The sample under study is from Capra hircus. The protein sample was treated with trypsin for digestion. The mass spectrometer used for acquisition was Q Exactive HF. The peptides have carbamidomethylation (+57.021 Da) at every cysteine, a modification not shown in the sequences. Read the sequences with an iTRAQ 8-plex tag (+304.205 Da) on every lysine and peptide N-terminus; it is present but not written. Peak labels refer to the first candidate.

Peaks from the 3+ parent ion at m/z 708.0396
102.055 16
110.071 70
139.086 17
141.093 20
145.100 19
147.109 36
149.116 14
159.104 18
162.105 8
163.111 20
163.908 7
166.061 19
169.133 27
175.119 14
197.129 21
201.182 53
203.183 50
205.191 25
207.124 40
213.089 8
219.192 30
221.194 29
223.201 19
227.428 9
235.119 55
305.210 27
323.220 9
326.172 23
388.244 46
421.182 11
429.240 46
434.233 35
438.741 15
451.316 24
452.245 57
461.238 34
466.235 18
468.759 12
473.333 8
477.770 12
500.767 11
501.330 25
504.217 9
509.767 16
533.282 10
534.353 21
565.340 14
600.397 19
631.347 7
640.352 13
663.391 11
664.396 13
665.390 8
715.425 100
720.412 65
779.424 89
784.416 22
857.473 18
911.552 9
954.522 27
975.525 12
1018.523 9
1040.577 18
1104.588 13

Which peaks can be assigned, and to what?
[(451.316, "y1"), (784.416, "y4"), (461.238, "y5²⁺"), (1018.523, "y6"), (509.767, "y6²⁺"), (452.245, "b1"), (664.396, "b3"), (779.424, "b4"), (1104.588, "b7"), (534.353, "y2-CH4SO"), (663.391, "y3-CH4SO"), (720.412, "y4-CH4SO"), (857.473, "y5-CH4SO"), (429.240, "y5-CH4SO²⁺"), (954.522, "y6-CH4SO"), (477.770, "y6-CH4SO²⁺"), (500.767, "y6-H2O²⁺"), (501.330, "b2-CH4SO"), (600.397, "b3-CH4SO"), (715.425, "b4-CH4SO"), (911.552, "b6-CH4SO"), (326.172, "int(PVE)"), (421.182, "int(EPHG)"), (102.055, "imm(E)"), (110.071, "imm(H)"), (305.210, "whole tag")]

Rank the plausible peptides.
M(ox)IVDPVEPHGEM(ox)K
Probability correct: 99%
Alternative assignments: none close

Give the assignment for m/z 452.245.
m/z 452.245 is b1: the first residue (M), charge 1+.

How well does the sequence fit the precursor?
With a calculated m/z of 708.0426, the error comes to -4.2 ppm.

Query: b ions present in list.
b1, b3, b4 and b7.